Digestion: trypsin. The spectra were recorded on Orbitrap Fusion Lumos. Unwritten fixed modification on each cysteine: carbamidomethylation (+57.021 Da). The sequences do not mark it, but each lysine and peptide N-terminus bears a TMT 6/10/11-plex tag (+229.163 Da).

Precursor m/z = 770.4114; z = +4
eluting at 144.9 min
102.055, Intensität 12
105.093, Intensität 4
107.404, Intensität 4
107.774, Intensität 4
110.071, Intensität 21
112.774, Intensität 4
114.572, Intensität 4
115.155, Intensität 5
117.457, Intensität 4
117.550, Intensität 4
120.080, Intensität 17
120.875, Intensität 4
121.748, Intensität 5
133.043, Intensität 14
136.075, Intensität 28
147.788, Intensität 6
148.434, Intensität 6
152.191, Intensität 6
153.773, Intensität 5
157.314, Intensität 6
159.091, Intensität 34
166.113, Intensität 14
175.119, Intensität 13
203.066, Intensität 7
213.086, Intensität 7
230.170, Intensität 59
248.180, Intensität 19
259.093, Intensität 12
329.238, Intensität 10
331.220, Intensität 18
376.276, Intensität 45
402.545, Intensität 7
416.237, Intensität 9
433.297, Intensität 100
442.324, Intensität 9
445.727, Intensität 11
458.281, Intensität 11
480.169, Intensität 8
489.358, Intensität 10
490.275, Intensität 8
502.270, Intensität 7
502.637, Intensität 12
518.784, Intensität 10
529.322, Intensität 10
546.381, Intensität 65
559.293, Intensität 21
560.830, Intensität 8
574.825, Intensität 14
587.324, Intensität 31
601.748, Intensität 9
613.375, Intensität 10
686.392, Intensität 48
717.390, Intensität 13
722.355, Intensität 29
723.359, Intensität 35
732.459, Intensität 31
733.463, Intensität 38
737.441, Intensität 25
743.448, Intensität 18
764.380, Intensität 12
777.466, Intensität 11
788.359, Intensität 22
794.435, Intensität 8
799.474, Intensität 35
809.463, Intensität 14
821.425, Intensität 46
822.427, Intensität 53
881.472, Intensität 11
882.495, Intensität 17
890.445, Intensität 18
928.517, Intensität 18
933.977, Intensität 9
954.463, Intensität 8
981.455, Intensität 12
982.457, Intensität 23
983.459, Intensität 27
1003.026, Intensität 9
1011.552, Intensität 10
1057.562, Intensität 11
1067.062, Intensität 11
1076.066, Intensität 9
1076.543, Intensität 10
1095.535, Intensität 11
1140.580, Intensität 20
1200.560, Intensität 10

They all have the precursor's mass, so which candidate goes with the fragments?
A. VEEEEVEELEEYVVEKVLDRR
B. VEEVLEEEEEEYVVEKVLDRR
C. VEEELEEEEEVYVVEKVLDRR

Answer: B
How many b and y ions match? 8 for A, 14 for B and 7 for C.

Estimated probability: 0.99
Matched peaks: 102.055 = imm E | 136.075 = imm Y | 166.113 = y2 2+ | 175.119 = y1 | 230.170 = tag ion | 329.238 = b1 | 331.220 = y2 | 458.281 = b2 | 502.637 = y10 3+ | 587.324 = b3 | 686.392 = b4 | 799.474 = b5 | 809.463 = y11-NH3 2+ | 882.495 = y12 2+ | 928.517 = b6 | 1003.026 = y14-NH3 2+ | 1057.562 = b7 | 1067.062 = y15-H2O 2+ | 1076.066 = y15 2+ | 1140.580 = y16 2+
Probably co-isolated: DVDYVCISDNYWLGK (3+), giving 376.276 = y1 | 433.297 = y2 | 546.381 = y3 | 559.293 = b3 | 722.355 = b4 | 732.459 = y4 | 821.425 = b5 | 981.455 = b6